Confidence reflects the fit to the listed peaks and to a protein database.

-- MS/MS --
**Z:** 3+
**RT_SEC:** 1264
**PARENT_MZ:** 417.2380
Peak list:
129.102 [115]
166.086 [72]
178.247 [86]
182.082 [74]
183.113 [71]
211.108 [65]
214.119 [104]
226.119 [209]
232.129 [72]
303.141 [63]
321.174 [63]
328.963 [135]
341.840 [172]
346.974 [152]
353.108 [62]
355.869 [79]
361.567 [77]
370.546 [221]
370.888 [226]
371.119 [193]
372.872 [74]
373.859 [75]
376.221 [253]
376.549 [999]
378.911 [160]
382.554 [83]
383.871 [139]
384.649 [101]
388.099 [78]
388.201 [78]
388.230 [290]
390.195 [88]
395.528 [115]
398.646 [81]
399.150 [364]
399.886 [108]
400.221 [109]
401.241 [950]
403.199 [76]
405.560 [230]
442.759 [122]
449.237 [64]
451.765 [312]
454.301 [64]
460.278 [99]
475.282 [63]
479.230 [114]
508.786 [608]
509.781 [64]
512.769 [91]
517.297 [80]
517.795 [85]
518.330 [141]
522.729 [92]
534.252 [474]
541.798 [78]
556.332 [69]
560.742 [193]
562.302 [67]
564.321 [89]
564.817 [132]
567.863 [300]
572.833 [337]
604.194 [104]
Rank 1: RRFLLDTNKS (confidence 98%)
Calculated mass: 1248.6939 Da; Protein match: DNA replication licensing factor MCM6 (MCM6, Q14566); Species: Homo sapiens; Measured neutral mass: 1248.692 Da; Order taken from the database: R1-F3, L4-D6
Fragment matches:
166.086: y3-NH3^2
401.241: b6^2
442.759: b7-H2O^2
449.237: y4
451.765: b7^2
460.278: b3
508.786: b8^2
556.332: b4-NH3
564.321: b9-NH3^2
572.833: b9^2

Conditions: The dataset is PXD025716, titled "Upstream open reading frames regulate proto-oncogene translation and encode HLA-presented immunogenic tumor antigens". The sample is from Homo sapiens. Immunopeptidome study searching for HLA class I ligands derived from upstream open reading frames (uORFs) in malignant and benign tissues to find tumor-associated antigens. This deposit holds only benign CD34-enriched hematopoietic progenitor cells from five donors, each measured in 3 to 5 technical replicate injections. The sample: material: CD34-enriched hematopoietic progenitor cells from mobilized blood; clinical group: benign (no hematological malignancy); extract: HLA class I peptides (W6/32 immunoaffinity); method: nano-LC-MS/MS, Orbitrap Fusion Lumos, CID, positive. The analysis was done without digesting the sample with a protease. Which fragmentation method? CID.